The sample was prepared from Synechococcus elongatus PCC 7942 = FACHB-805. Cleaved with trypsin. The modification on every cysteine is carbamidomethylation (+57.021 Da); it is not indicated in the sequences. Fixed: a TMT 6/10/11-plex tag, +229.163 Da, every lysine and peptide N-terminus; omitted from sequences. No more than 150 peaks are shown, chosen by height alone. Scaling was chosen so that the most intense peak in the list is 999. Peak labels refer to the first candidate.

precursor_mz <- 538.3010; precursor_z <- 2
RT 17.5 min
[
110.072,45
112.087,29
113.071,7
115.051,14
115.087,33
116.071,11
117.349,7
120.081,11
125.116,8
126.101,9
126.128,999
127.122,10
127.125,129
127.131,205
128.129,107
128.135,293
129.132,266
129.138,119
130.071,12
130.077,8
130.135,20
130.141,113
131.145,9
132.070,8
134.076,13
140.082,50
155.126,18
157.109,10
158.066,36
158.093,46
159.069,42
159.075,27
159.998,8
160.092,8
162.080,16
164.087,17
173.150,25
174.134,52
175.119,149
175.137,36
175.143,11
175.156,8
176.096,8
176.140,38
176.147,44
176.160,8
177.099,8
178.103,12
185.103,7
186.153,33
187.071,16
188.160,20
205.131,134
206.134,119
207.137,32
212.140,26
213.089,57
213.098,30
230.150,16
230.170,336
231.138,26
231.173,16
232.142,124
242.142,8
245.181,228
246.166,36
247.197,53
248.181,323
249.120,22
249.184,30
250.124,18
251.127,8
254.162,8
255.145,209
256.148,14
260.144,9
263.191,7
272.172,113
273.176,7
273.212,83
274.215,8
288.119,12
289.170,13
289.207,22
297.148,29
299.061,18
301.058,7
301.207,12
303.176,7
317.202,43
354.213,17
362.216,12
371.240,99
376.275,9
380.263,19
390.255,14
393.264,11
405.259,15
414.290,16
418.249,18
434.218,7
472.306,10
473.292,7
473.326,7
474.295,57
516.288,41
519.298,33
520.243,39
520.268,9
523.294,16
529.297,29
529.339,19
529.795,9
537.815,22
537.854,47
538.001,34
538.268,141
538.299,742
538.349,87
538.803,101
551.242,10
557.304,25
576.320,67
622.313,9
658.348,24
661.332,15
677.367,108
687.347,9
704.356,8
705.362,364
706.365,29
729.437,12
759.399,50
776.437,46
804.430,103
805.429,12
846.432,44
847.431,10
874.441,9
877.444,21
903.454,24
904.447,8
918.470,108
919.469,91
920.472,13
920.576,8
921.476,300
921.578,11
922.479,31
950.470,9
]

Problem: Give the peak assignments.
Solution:
175.12  y1
272.17  y2
371.24  y3
557.30  y5
658.35  y6
759.40  y7
317.20  b1
418.25  b2
519.30  b3
576.32  b4
705.36  b5
804.43  b6
157.11  y1-H2O
158.09  y1-NH3
254.16  y2-H2O
255.15  y2-NH3
354.21  y3-NH3
687.35  b5-H2O
289.21  a1
390.26  a2
677.37  a5
776.44  a6
529.30  precursor-H2O++
538.30  precursor++
288.12  internal-TGE
112.09  imm R-NH3
230.17  tag ion
126.13  reporter ion
127.12  reporter ion
127.13  reporter ion
127.13  reporter ion
128.13  reporter ion
128.14  reporter ion
129.13  reporter ion
129.14  reporter ion
130.14  reporter ion
130.14  reporter ion
131.15  reporter ion
231.17  tag ion isotope
256.15  y2-NH3 isotope
273.18  y2 isotope
529.80  precursor-H2O++ isotope
538.80  precursor++ isotope
706.37  b5 isotope
805.43  b6 isotope

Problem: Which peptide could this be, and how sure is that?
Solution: STTGEVPR
Conf.: 0.99

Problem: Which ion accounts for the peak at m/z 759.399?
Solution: mz=759.399; ion=y7; description=the last 7 residues (TTGEVPR), charge 1+

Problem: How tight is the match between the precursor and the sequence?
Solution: The theoretical value, m/z 538.3009, yields a relative error of +0.2 ppm.

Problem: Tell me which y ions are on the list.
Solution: y1, y2, y3, y5, y6 and y7.

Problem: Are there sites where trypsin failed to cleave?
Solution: No missed sites.